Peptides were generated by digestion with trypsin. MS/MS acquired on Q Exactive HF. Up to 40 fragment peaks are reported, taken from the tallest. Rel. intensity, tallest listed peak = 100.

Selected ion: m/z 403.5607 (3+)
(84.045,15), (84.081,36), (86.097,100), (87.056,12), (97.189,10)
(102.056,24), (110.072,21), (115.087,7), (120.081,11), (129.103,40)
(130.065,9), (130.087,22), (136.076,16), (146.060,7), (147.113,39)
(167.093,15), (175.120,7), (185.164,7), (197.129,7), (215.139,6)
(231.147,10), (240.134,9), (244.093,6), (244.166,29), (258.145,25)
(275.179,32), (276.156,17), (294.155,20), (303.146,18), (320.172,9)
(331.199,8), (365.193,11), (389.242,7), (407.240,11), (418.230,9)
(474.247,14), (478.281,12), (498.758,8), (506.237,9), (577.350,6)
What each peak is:
- E-H2O immonium, 84.045
- K-NH3 immonium, 84.081
- L/I immonium, 86.097
- N immonium, 87.056
- E immonium, 102.056
- H immonium, 110.072
- y1-H2O, 129.103
- y1-NH3, 130.087
- y1, 147.113
- a2, 185.164
- int. NE, 244.093
- y2-H2O, 258.145
- y2, 276.156
- int. VH[+57.0215], 294.155
- int. VH[+57.0215]A, 365.193
- y3, 389.242
- b3, 407.240
- b4, 478.281
- y8²⁺, 498.758
- b5, 577.350
Possible sequences:
  LVH[+57.0215]AVNEIEK - toss-up, 60%
  [+57.0215]-LVHAVNEIEK - long shot, 25%